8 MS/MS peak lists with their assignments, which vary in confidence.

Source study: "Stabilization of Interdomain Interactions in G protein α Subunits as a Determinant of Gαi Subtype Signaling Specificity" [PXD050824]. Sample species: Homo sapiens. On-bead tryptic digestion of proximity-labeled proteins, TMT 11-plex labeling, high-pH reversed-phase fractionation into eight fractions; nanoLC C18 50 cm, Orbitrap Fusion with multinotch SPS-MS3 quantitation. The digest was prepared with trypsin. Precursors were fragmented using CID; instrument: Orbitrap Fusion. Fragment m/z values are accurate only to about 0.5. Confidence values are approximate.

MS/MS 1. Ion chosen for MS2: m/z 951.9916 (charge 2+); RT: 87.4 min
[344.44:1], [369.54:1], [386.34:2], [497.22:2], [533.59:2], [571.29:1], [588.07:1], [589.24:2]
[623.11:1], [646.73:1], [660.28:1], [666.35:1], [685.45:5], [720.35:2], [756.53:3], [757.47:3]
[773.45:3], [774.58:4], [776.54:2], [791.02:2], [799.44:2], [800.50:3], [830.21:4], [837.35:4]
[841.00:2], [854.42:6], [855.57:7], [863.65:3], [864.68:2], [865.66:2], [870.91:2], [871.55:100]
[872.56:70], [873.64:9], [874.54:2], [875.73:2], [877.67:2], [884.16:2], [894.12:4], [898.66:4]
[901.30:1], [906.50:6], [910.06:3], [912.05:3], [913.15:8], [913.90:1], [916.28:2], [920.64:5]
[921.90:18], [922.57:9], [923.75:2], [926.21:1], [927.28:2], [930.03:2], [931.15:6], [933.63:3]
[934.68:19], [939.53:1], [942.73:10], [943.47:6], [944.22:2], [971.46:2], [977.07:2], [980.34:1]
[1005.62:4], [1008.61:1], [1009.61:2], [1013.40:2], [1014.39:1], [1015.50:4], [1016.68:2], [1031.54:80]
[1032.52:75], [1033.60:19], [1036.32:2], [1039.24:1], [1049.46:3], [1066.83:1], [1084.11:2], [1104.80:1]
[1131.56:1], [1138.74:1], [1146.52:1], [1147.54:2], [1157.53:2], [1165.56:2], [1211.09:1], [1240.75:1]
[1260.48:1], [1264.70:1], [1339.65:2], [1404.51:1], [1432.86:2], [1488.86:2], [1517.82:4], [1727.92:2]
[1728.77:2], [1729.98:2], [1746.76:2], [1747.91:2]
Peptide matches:
  (tmt)-RLWADHGVQAC(cam)FGR picked at isotope +1 (confidence 99%)
Modified residues: a TMT 6/10/11-plex tag on the N-terminus and carbamidomethylation on C11
Bond coverage: 5 of 13
What each peak is: 837.35 is y7 | 1031.54 is y9 +HG | 685.45 is b3 +(tmt)-RLW | 756.53 is b4 +A | 871.55 is b5 +D | 1727.92 is b13 | 1013.40 is y9-H2O | 854.42 is b5-NH3 | 942.73 is prec-H2O++ | 872.56 is b5 isotope | 1014.39 is y9-H2O isotope | 1728.77 is b13 isotope

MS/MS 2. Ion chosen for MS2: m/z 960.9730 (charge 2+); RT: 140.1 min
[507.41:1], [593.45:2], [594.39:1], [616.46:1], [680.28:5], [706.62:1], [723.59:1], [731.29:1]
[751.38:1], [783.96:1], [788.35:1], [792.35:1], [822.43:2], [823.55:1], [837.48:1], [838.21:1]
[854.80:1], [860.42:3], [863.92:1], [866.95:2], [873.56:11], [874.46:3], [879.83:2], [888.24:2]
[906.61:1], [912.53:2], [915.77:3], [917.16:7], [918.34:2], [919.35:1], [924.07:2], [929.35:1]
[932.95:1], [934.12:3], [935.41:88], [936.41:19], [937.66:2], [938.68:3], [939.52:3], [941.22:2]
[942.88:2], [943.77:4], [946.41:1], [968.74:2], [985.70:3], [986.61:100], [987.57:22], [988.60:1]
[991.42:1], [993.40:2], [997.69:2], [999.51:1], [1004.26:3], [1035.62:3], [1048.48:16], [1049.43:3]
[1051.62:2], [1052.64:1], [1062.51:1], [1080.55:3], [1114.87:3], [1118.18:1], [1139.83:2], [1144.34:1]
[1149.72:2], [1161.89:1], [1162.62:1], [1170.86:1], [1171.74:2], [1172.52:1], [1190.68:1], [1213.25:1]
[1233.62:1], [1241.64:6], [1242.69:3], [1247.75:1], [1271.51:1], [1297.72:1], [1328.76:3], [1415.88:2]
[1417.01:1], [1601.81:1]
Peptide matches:
  (tmt)-GLESGSLIPSASSWN(deam)GE (confidence 95%)
Modified residues: a TMT 6/10/11-plex tag on the N-terminus and deamidation on N15
Bond coverage: 4 of 16
What each peak is: 680.28 is y6 | 935.41 is y9 +PSA | 1048.48 is y10 +I | 873.56 is b7 | 986.61 is b8 +I | 1241.64 is b11 +PSA | 1328.76 is b12 +S | 874.46 is b7 isotope | 936.41 is y9 isotope | 987.57 is b8 isotope | 1049.43 is y10 isotope | 1242.69 is b11 isotope

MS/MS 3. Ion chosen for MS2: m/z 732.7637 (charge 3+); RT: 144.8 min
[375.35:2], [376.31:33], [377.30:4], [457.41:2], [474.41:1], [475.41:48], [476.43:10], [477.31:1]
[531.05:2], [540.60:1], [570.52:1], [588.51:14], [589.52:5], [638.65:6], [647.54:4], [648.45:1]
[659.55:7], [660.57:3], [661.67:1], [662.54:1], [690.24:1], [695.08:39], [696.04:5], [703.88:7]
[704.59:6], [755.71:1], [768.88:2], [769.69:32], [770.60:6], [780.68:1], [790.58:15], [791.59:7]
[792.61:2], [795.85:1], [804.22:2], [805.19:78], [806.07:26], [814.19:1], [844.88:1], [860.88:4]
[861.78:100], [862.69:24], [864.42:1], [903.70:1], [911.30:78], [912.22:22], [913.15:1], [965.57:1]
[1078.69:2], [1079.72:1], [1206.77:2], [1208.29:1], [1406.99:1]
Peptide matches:
  (tmt)-AVVYSN(deam)TIQSIMAIVK(tmt) (confidence 95%)
Modified residues: a TMT 6/10/11-plex tag on the N-terminus, deamidation on N6 and a TMT 6/10/11-plex tag on K16
Bond coverage: 8 of 15
What each peak is: 376.31 is y1 +K(tmt) | 475.41 is y2 +V | 588.51 is y3 +I | 659.55 is y4 +A | 790.58 is y5 +M | 1078.69 is b8 | 1206.77 is b9 +Q | 647.54 is b10++ +S | 703.88 is b11++ +I | 769.69 is b12++ +M | 805.19 is b13++ +A | 861.78 is b14++ +I | 911.30 is b15++ +V | 638.65 is b10-H2O++ | 695.08 is b11-H2O++ | 377.30 is y1 isotope | 476.43 is y2 isotope | 589.52 is y3 isotope | 660.57 is y4 isotope | 791.59 is y5 isotope | 1079.72 is b8 isotope

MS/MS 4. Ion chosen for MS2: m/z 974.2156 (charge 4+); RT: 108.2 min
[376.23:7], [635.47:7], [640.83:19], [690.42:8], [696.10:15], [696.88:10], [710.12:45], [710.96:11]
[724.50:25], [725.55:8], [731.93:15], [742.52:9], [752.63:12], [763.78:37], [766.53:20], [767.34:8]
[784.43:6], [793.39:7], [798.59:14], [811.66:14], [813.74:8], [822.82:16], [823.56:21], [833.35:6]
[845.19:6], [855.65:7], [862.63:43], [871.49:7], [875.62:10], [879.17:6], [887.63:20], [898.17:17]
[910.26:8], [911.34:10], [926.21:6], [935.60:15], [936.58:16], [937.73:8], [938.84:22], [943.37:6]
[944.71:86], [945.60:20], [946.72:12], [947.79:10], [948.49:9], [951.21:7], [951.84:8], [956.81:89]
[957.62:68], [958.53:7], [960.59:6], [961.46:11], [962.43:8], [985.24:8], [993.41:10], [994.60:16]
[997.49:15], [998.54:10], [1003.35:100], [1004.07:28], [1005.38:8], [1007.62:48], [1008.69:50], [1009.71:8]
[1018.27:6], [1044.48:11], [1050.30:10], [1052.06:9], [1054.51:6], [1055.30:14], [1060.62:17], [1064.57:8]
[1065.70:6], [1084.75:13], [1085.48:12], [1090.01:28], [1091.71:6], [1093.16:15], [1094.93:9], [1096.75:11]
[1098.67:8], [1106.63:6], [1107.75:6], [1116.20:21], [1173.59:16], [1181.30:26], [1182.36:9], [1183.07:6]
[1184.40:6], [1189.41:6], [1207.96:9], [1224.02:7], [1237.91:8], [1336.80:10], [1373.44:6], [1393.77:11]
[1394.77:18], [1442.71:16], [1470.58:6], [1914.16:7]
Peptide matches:
  (tmt)-QSLSC(cam)C(cam)VC(cam)GHLLQ(deam)DPIAPTNSTC(cam)QHYVC(cam)K(tmt) picked at isotope +1 (confidence 50%)
  (tmt)-Q(deam)SLSC(cam)C(cam)VC(cam)GHLLQDPIAPTNSTC(cam)QHYVC(cam)K(tmt) picked at isotope +1 (confidence 35%)
  something else (confidence 15%)
What each peak is for the leading candidate: 376.23 is y1 +K(tmt) | 635.47 is y3 +VC(cam) | 798.59 is y4 +Y | 935.60 is y5 +H | 763.78 is y10++ | 862.63 is y12++ +PT | 898.17 is y13++ +A | 1003.35 is y15++ +PI | 1060.62 is y16++ +D | 871.49 is y20+++ | 1064.57 is b7 | 710.12 is b10++ +C(cam)GH | 766.53 is b11++ +L | 822.82 is b12++ +L | 887.63 is b13++ +Q(deam) | 944.71 is b14++ +D | 993.41 is b15++ +P | 1050.30 is b16++ +I | 1085.48 is b17++ +A | 1116.20 is y17-H2O++ | 948.49 is b6-NH3 | 1470.58 is b24-H2O++ | 1065.70 is b7 isotope

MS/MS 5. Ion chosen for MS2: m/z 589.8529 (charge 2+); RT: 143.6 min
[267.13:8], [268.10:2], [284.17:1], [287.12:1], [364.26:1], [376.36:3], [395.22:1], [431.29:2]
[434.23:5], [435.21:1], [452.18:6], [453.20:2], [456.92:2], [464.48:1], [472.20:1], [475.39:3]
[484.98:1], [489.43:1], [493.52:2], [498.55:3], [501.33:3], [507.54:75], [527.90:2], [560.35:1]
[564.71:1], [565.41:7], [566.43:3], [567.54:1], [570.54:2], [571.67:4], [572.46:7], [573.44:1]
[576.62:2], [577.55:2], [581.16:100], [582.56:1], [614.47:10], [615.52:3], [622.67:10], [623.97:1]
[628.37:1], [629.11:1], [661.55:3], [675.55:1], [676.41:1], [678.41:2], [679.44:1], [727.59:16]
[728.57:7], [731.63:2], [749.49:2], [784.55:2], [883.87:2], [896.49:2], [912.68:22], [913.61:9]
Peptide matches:
  (tmt)-SLALLGQTF (confidence 99%)
Modified residues: a TMT 6/10/11-plex tag on the N-terminus
Bond coverage: 6 of 8
What each peak is: 267.13 is y2 +TF | 452.18 is y4 +GQ | 565.41 is y5 +L | 678.41 is y6 +L | 749.49 is y7 +A | 501.33 is b3 +(tmt)-SLA | 614.47 is b4 +L | 727.59 is b5 +L | 784.55 is b6 +G | 912.68 is b7 +Q | 434.23 is y4-H2O | 661.55 is y6-NH3 | 581.16 is prec-H2O++ | 453.20 is y4 isotope | 566.43 is y5 isotope | 615.52 is b4 isotope | 728.57 is b5 isotope | 913.61 is b7 isotope

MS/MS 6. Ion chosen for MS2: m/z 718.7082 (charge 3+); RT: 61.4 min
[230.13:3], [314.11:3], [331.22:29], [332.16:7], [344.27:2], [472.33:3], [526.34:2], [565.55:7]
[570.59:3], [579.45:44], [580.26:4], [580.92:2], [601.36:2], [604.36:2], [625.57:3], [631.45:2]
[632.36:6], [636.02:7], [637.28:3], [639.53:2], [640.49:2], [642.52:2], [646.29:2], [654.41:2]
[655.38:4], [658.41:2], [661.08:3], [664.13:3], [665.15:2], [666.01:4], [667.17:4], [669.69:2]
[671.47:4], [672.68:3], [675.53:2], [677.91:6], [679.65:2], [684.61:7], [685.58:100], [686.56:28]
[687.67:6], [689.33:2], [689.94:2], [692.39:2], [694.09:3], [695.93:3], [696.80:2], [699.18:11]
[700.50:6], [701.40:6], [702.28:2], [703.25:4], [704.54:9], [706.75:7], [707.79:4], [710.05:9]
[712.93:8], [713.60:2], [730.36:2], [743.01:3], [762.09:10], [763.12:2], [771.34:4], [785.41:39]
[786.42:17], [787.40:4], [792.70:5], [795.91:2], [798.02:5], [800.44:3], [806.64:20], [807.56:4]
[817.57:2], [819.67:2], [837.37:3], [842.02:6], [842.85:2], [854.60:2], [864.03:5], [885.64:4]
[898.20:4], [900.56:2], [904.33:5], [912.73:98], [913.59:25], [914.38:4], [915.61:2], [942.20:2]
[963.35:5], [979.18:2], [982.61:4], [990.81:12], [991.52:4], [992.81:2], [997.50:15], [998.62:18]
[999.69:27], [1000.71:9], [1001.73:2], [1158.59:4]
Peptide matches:
  (tmt)-NQC(cam)PAK(tmt)PDGGGAPN(deam)GVR (confidence 99%)
Modified residues: a TMT 6/10/11-plex tag on the N-terminus, carbamidomethylation on C3, a TMT 6/10/11-plex tag on K6 and deamidation on N14
Bond coverage: 10 of 16
What each peak is: 331.22 is y3 +GVR | 671.47 is y7 | 785.41 is y9 +GG | 997.50 is y11 +PD | 677.91 is y12++ +K(tmt) | 842.02 is y15++ +C(cam)PA | 344.27 is b1 +(tmt)-N | 472.33 is b2 +Q | 632.36 is b3 +C(cam) | 800.44 is b5 +PA | 579.45 is b6++ +K(tmt) | 685.58 is b8++ +PD | 806.64 is b12++ | 912.73 is b14++ +PN(deam) | 990.81 is b16++ +GV | 704.54 is y13-H2O++ | 762.09 is y14++ or b11-H2O++ | 712.93 is prec-H2O+++ | 786.42 is y9 isotope

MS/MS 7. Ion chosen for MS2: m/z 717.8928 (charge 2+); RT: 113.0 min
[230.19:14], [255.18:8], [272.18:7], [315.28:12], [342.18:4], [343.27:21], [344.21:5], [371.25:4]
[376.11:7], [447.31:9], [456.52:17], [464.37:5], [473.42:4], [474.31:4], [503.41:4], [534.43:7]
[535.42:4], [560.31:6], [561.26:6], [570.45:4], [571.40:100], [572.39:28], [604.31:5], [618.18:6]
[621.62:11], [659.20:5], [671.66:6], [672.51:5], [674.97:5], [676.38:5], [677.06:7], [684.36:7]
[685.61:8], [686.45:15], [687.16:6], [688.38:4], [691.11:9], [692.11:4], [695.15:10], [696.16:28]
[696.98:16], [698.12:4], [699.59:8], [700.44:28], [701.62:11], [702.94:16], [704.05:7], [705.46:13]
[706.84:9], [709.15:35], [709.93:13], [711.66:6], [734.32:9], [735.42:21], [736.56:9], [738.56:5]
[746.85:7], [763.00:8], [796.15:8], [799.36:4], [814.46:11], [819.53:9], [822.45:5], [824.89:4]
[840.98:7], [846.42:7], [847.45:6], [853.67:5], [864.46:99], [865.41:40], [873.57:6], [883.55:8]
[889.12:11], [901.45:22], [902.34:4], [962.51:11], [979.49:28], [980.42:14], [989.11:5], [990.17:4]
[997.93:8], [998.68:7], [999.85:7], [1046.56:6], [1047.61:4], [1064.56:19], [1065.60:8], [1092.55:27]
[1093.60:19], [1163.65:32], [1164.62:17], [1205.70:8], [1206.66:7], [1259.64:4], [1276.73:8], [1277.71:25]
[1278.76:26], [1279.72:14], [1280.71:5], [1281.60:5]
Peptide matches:
  (tmt)-LLN(deam)ENSYVPR (confidence 99%)
Modified residues: a TMT 6/10/11-plex tag on the N-terminus and deamidation on N3
Bond coverage: 8 of 9
What each peak is: 272.18 is y2 +PR | 371.25 is y3 +V | 534.43 is y4 +Y | 735.42 is y6 +NS | 864.46 is y7 +E | 979.49 is y8 +N(deam) | 1092.55 is y9 +L | 343.27 is b1 +(tmt)-L | 456.52 is b2 +L | 571.40 is b3 +N(deam) | 700.44 is b4 +E | 814.46 is b5 +N | 901.45 is b6 +S | 1064.56 is b7 +Y | 1163.65 is b8 +V | 255.18 is y2-NH3 | 604.31 is y5-NH3 | 846.42 is y7-H2O | 883.55 is b6-H2O | 1046.56 is b7-H2O | 315.28 is a1 | 709.15 is prec-H2O++ | 572.39 is b3 isotope | 701.62 is b4 isotope | 736.56 is y6 isotope | 865.41 is y7 isotope | 902.34 is b6 isotope | 980.42 is y8 isotope | 1065.60 is b7 isotope | 1093.60 is y9 isotope | 1164.62 is b8 isotope

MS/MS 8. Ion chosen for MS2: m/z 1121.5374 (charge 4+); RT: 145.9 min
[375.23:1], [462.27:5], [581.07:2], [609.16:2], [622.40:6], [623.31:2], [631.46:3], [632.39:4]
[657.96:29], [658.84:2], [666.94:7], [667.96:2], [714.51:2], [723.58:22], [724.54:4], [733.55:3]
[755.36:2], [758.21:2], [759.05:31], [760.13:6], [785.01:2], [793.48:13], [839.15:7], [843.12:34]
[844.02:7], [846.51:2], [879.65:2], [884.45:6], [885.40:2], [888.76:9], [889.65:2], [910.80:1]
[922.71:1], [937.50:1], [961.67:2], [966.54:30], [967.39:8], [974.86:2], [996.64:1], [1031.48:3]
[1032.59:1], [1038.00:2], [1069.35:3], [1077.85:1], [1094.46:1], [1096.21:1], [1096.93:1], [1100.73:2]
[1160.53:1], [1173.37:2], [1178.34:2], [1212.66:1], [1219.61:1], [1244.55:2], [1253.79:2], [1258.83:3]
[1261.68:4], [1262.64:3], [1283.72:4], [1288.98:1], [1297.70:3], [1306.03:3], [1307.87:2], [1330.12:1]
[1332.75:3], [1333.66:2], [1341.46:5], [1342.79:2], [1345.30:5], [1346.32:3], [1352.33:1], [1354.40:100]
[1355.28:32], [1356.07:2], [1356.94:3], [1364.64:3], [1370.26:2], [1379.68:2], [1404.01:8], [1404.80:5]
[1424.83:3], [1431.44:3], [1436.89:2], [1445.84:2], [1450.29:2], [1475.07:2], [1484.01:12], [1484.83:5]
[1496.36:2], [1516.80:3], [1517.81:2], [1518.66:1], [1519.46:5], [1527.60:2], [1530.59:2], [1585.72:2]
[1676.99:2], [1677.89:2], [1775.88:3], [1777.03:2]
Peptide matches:
  (tmt)-NTYFEFETALAC(cam)VPSPVDC(cam)QVTDLAGNEYDLTGLSTVR picked at isotope +1 (confidence 50%)
  (tmt)-NTYFEFETALAC(cam)VPSPVDC(cam)Q(deam)VTDLAGNEYDLTGLSTVR (confidence 25%)
  (tmt)-NTYFEFETALAC(cam)VPSPVDC(cam)QVTDLAGN(deam)EYDLTGLSTVR (confidence 20%)
What each peak is for the leading candidate: 462.27 is y4 | 632.39 is y6 +GL | 733.55 is y7 +T | 1424.83 is y13 | 1354.40 is y25++ | 1484.01 is y27++ +C(cam)V | 1519.46 is y28++ +A | 884.45 is b5 | 1031.48 is b6 +F | 1261.68 is b8 +ET | 1332.75 is b9 +A | 1445.84 is b10 +L | 723.58 is b10++ | 1516.80 is b11 +A | 759.05 is b11++ | 1676.99 is b12 +C(cam) | 1775.88 is b13 +V | 888.76 is b13++ | 1244.55 is b8-NH3 | 657.96 is b9-H2O++ | 885.40 is b5 isotope | 1032.59 is b6 isotope | 1262.64 is b8 isotope | 1333.66 is b9 isotope | 1517.81 is b11 isotope | 1677.89 is b12 isotope | 1777.03 is b13 isotope